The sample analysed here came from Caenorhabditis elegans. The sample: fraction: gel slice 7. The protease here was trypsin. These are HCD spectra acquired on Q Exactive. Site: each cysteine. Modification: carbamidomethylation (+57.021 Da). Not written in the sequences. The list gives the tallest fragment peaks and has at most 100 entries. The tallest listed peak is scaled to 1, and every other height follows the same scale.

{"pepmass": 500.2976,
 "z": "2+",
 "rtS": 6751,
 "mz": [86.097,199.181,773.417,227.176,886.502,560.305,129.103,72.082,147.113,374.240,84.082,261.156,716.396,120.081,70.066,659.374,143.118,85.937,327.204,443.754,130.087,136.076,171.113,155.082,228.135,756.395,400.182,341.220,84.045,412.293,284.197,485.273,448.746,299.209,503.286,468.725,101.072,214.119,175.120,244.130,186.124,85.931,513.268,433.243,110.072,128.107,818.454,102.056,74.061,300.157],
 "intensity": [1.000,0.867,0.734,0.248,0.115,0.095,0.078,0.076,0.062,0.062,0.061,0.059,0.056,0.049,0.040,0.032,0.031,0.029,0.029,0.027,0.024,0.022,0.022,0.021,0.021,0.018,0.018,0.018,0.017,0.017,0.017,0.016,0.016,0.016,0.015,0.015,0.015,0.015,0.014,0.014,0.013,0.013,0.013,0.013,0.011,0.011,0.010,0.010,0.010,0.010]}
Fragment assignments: y(1) +K at 147.113; y(2) +N at 261.156; y(3) +L at 374.240; y(4) +E at 503.286; y(5) +G at 560.305; y(6) +V at 659.374; y(7) +G at 716.396; y(8) +G at 773.417; y(9) +L at 886.502; y(9)(2+) at 443.754; b(2) +LL at 227.176; b(3) +G at 284.197; b(4) +G at 341.220; y(1)-H2O at 129.103; y(1)-NH3 at 130.087; y(2)-NH3 at 244.130; y(4)-H2O at 485.273; y(8)-NH3 at 756.395; a(2) at 199.181; int LG-CO at 143.118; int LG at 171.113; int GGV at 214.119; int LN at 228.135; int GEL at 300.157; int LGGV at 327.204; immonium V at 72.082; immonium E-H2O at 84.045; immonium K-NH3 at 84.082; immonium L/I at 86.097; immonium E at 102.056
Candidate: LLGGVGELNK
Probability correct: 0.99
Modified residues: none; Elemental formula: C44H78N12O14; Calculated mass: 998.5760 Da; Precursor error: +4.6 ppm; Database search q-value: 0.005; Protein: Probable V-type proton ATPase subunit F (vha-9, Q23680); Location: 23-32; Organism: Caenorhabditis elegans; Termini: one end was not made by the enzyme